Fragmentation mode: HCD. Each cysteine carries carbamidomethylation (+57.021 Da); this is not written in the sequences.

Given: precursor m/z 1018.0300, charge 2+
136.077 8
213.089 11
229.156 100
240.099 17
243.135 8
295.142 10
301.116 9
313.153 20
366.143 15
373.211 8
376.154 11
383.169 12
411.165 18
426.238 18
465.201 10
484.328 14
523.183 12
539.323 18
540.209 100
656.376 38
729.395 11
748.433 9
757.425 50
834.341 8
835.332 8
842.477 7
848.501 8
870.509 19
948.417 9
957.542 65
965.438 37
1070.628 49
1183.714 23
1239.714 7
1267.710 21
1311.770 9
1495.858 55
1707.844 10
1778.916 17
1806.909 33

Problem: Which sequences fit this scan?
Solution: [Gln->pyro-Glu]-QQGNEPSQILSLTGDRVPL, secure

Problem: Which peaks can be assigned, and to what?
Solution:
229.156  y2
240.099  b2
295.142  int(PSQ-18)
301.116  int(GNE)
313.153  int(PSQ)
383.169  a4
411.165  b4
426.238  int(PSQI)
484.328  y4
523.183  b5-17
539.323  int(PSQIL)
540.209  b5
656.376  y6
748.433  y14(2+)
757.425  y7
834.341  b8-18
835.332  b8-17
870.509  y8
948.417  b9-17
957.542  y9
965.438  b9
1070.628  y10
1183.714  y11
1311.770  y12
1495.858  y14
1707.844  b16
1778.916  a17
1806.909  b17

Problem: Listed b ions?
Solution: b2, b4, b5, b9, b16 and b17.

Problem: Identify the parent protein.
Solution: Nucleoporin Nup43 (NUP43, Q8NFH3), residues 202 to 220.